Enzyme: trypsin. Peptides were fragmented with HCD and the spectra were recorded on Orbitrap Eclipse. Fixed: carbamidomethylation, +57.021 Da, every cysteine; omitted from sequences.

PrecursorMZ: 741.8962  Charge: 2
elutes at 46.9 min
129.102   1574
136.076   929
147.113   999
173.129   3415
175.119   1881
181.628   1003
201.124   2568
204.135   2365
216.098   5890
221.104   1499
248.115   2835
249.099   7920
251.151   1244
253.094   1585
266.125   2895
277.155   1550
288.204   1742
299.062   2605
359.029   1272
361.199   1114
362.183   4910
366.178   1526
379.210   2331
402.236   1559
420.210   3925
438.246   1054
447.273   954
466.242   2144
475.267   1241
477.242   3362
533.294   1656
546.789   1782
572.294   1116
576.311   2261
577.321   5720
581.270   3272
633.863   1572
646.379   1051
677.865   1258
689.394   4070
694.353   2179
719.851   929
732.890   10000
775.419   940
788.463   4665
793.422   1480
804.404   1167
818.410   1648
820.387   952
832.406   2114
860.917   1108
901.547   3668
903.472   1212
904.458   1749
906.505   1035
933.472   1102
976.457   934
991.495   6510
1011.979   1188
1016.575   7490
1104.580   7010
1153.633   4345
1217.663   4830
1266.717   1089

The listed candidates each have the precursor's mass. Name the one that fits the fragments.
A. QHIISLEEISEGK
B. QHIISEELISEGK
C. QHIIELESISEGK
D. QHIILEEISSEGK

Candidate B, QHIISEELISEGK.

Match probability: 99%
Peak annotations: 147.113 -> y1, 204.135 -> y2, 420.210 -> y4, 533.294 -> y5, 646.379 -> y6, 775.419 -> y7, 904.458 -> y8, 991.495 -> y9, 1104.580 -> y10, 1217.663 -> y11, 677.865 -> y12++, 266.125 -> b2, 379.210 -> b3, 129.102 -> y1-H2O, 248.115 -> b2-H2O, 249.099 -> b2-NH3, 361.199 -> b3-H2O, 362.183 -> b3-NH3, 475.267 -> b4-NH3, 820.387 -> b7-NH3, 933.472 -> b8-NH3, 732.890 -> p-H2O++, 173.129 -> internal-IS-CO, 201.124 -> internal-IS, 251.151 -> internal-HI
Another precursor seems to contribute: SQIHDIVLVGGSTR, 2+, precursor 741.41. Ions: 175.119 -> y1, 216.098 -> b2, 466.242 -> b4, 477.242 -> y5, 576.311 -> y6, 581.270 -> b5, 689.394 -> y7, 694.353 -> b6, 788.463 -> y8, 793.422 -> b7, 901.547 -> y9, 906.505 -> b8, 1016.575 -> y10, 1153.633 -> y11, 1266.717 -> y12